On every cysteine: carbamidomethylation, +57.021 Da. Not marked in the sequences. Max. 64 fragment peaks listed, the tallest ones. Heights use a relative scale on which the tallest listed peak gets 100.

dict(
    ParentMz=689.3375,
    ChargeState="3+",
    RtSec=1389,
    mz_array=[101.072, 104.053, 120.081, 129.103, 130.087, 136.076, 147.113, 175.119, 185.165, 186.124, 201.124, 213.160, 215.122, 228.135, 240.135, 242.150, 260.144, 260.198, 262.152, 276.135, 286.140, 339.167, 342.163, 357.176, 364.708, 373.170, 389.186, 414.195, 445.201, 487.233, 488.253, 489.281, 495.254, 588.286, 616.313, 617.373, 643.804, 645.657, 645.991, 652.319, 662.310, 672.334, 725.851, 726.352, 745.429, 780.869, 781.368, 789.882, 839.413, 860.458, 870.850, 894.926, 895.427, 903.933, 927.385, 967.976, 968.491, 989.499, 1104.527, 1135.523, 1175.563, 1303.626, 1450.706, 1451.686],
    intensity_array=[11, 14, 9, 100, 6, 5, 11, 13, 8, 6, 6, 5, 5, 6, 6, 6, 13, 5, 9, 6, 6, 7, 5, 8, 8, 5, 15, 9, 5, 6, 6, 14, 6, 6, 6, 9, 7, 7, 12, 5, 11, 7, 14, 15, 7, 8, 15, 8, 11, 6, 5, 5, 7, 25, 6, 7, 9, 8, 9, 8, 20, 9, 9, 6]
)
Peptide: MKEVQFQADEDQKNLSR
Posterior probability: 0.99
Modified residues: none
Formula: C86H140N26O31S
Calculated mass: 2064.9899 Da
Share of listed intensity explained: 59%
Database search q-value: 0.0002
Neutral mass: 2064.991 Da
Annotated peaks:
101.072,immonium Q
104.053,immonium M
120.081,immonium F
175.119,y1
201.124,int LS
228.135,int VQ
260.144,b2
262.152,y2
276.135,int QF
339.167,int EVQ-H2O
357.176,int EVQ
364.708,y6-NH3(2+)
389.186,b3
488.253,b4
489.281,y4
495.254,y8(2+)
588.286,y10(2+)
616.313,b5
617.373,y5
643.804,y11-NH3(2+)
645.657,y16(3+)
645.991,y16(3+) iso1
652.319,y11(2+)
725.851,y12(2+)
726.352,y12(2+) iso1
745.429,y6
781.368,y13-NH3(2+)
789.882,y13(2+)
839.413,y14(2+)
860.458,y7
894.926,y15-H2O(2+)
895.427,y15-NH3(2+)
903.933,y15(2+)
967.976,y16(2+)
989.499,y8
1104.527,y9
1175.563,y10
1303.626,y11
1450.706,y12

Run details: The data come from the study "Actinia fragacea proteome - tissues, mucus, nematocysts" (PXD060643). The sample was obtained from Actinia fragacea. The protein sample was treated with trypsin for digestion. The spectra come from Q Exactive HF, and fragmentation was by HCD.